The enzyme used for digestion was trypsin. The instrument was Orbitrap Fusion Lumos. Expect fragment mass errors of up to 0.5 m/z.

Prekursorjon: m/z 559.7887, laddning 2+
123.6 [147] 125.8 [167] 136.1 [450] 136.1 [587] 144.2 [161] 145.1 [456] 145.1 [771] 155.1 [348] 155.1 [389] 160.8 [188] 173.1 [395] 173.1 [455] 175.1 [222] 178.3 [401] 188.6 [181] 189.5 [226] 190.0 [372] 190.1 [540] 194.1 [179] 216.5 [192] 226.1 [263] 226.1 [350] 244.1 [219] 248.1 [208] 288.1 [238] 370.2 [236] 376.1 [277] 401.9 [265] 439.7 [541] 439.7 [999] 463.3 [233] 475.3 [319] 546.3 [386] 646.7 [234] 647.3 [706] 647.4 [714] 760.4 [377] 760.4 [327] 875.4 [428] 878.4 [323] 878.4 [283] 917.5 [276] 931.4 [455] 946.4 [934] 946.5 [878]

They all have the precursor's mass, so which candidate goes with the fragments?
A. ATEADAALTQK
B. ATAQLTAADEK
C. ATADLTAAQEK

C, peptide ATADLTAAQEK. The number of matched b and y ions is 3 for A, 4 for B and 8 for C.

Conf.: 0.99
Peak annotations: {"145.1": "a2", "155.1": "b2-H2O", "173.1": "b2", "226.1": "b3-H2O", "244.1": "b3", "475.3": "y4", "546.3": "y5", "647.4": "y6", "760.4": "y7", "875.4": "y8", "946.4": "y9"}